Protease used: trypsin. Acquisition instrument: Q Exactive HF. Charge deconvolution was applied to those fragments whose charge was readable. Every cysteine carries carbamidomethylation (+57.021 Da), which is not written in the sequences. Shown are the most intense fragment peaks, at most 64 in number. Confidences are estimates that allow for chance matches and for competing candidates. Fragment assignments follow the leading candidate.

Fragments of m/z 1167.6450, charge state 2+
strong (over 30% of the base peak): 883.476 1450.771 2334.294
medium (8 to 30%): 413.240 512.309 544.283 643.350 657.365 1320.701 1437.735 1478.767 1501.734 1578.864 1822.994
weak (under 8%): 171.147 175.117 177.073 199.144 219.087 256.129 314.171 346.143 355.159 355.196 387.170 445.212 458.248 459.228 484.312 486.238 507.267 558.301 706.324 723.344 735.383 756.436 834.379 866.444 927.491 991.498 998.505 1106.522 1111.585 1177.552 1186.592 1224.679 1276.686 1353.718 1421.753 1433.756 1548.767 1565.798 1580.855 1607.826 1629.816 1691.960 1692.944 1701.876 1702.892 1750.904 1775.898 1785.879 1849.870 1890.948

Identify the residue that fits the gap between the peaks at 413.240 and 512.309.
The spacing comes out at 99.069. That corresponds to valine (V), residue mass 99.068.

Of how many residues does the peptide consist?
It has 21 residues.

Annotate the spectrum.
y1 +R (175.117), y8 (883.476), y9 +D (998.505), y10 +L (1111.585), y11 +I (1224.679), y12 +E (1353.718), y13 +P (1450.771), y14 +K (1578.864), y15 +L (1691.960), y16 +M (1822.994), b2 +VV (199.144), b4 +VD (413.240), b5 +V (512.309), b6 +M (643.350), b7 +L (756.436), y8-17 (866.444), y13-17 (1433.756), a5 (484.312), precursor (2334.294), int(VVD) (314.171), int(DVM) (346.143), int(KPE) (355.196), int(VDVM) (445.212), int(DVML) (459.228)

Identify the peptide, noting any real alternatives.
VVVDVMLKPEILDPQGQAVQR
Est. probability: 98%

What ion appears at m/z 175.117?
The peak at m/z 175.117 is assigned to y1, which represents the last residue (R), charge 1+.

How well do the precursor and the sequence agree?
The calculated m/z comes out at 1167.6461, for an error of -1.0 ppm.

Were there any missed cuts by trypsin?
There are none.